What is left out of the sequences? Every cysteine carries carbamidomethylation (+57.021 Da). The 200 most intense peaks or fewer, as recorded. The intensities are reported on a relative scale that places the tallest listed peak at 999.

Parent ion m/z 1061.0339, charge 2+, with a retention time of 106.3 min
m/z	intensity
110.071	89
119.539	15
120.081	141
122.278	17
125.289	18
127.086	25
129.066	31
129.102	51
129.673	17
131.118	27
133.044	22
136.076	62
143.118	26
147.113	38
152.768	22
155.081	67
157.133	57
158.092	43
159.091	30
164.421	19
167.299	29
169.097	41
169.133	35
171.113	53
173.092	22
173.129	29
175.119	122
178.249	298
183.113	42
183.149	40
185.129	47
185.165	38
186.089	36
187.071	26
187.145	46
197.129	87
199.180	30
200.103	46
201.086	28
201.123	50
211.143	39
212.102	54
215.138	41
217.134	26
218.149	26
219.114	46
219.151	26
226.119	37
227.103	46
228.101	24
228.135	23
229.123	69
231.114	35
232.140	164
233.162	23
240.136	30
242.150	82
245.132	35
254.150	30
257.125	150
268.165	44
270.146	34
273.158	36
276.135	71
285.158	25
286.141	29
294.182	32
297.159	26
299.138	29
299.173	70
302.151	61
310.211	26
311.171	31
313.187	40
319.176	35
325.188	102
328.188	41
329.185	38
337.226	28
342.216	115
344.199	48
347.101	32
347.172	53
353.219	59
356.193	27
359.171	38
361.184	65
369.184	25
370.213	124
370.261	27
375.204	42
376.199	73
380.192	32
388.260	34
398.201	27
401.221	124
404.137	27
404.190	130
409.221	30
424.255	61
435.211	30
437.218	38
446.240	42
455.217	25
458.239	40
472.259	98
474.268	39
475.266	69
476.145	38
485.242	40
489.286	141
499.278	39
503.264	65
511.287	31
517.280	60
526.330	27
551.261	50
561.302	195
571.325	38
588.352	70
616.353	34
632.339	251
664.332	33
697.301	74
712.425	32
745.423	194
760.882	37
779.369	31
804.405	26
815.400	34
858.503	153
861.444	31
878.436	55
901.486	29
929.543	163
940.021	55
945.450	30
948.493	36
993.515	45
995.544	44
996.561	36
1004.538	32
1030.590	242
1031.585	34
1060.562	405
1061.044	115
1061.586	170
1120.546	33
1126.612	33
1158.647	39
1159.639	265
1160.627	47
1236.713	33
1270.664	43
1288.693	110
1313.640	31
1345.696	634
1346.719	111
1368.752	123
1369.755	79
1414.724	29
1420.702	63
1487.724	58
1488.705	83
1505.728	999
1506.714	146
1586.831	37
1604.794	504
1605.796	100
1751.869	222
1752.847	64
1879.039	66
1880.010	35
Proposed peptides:
1. LGAGAFVCGEETALLASIEGR - 0.99
Precursor mass error: -1.9 ppm | Intensity explained: 53% | Observed mass: 2120.053 Da
Ion assignments:
175.119	y1+
232.140	y2+
361.184	y3+
474.268	y4+
561.302	y5+
632.339	y6+
745.423	y7+
858.503	y8+
929.543	y9+
1030.590	y10+
1159.639	y11+
1288.693	y12+
1345.696	y13+
1505.728	y14+
1604.794	y15+
1751.869	y16+
171.113	b2+
242.150	b3+
299.173	b4+
370.213	b5+
517.280	b6+
616.353	b7+
158.092	y1-NH3+
1270.664	y12-H2O+
1487.724	y14-H2O+
1488.705	y14-NH3+
815.400	b9-H2O+
143.118	a2+
342.216	a5+
489.286	a6+
588.352	a7+
1061.044	p++
129.066	GA internal
155.081	TA-H2O internal
157.133	AL-CO internal
173.092	TA internal
173.129	SI-CO internal
183.113	SI-H2O internal
185.129	AL internal
186.089	GAG internal
187.071	GE internal
200.103	AGA internal
201.123	SI internal
219.114	AF internal
257.125	GAGA internal
276.135	GAF internal
347.101	CGE internal
347.172	AGAF internal
375.204	GAFV internal
476.145	CGEE internal
120.081	imm. F
133.044	imm. C(cam)
1031.585	y10+ isotope
1605.796	y15+ isotope

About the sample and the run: Sample species: Moorella thermoacetica ATCC 39073. Proteins were digested with trypsin. The instrument was Orbitrap Fusion Lumos, and the fragmentation method was HCD.